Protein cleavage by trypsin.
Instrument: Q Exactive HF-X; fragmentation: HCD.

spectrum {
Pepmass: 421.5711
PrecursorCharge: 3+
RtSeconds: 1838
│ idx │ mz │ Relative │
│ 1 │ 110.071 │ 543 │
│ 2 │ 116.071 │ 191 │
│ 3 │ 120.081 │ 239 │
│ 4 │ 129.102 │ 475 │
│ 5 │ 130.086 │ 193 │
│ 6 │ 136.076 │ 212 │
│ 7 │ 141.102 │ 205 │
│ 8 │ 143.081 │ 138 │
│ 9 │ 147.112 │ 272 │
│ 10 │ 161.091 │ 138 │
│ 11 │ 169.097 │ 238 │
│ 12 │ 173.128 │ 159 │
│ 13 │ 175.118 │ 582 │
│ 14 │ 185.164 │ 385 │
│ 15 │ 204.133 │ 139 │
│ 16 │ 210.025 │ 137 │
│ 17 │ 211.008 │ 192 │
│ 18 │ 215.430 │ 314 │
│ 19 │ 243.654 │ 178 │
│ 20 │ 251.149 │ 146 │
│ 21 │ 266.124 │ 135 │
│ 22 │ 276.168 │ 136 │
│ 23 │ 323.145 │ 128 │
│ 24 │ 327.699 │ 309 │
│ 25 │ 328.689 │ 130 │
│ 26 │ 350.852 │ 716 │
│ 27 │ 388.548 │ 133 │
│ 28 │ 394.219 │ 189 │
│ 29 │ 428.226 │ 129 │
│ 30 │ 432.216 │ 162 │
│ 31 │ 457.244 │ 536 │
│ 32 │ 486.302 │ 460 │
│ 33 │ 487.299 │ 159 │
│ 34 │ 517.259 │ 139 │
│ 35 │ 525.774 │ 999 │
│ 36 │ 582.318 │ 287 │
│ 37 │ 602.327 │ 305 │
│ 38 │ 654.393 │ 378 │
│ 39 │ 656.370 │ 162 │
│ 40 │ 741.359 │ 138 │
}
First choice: VLHLRPDQER
Estimated confidence: 99%
Modifications: none | Monoisotopic mass: 1261.6891 Da | Precursor mass error: +1.9 ppm | Backbone bonds with an ion: 5 of 9
What each peak is:
y1: 175.118
y3: 432.216
y7^2: 457.244
y8^2: 525.774
y8^3: 350.852
y9^2: 582.318
y9^3: 388.548
y8-NH3^2: 517.259
a2: 185.164
imm(H): 110.071